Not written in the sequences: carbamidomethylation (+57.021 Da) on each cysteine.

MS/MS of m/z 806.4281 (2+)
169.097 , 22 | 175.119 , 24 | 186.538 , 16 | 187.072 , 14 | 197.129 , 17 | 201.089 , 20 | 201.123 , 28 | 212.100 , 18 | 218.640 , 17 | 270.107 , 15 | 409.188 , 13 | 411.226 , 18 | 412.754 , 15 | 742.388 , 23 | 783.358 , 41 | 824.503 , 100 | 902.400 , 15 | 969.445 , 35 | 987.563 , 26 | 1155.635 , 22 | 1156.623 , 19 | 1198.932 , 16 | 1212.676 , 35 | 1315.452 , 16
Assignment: AEAQGPAYPPALTGLR
Match probability: 90%
PTMs: none
Chemical formula: C72H114N20O22
Theoretical neutral mass: 1610.8417 Da
Cleavages seen: 6 of 15
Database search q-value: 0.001
Protein's organism: Cupriavidus metallidurans
Observed mass: 1610.842 Da
Order not shown by the fragments: A1-E2, A3-Q4, P6-A7, P9-L15
Fragment assignments:
169.10,int. PA
175.12,y1
201.09,b2
412.75,y8++
824.50,y8
987.56,y9
1155.64,y11
1212.68,y12

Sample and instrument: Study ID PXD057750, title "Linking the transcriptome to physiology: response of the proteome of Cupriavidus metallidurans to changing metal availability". The biological source of the sample is Cupriavidus metallidurans CH34. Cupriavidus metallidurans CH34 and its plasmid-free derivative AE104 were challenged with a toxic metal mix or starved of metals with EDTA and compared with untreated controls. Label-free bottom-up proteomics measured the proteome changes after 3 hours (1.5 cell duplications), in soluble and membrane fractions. Experimental condition: medium: Tris-buffered mineral salt medium with sodium gluconate. The proteins had been digested by trypsin. Fragmentation was carried out by HCD, with Orbitrap Exploris 480 as the instrument.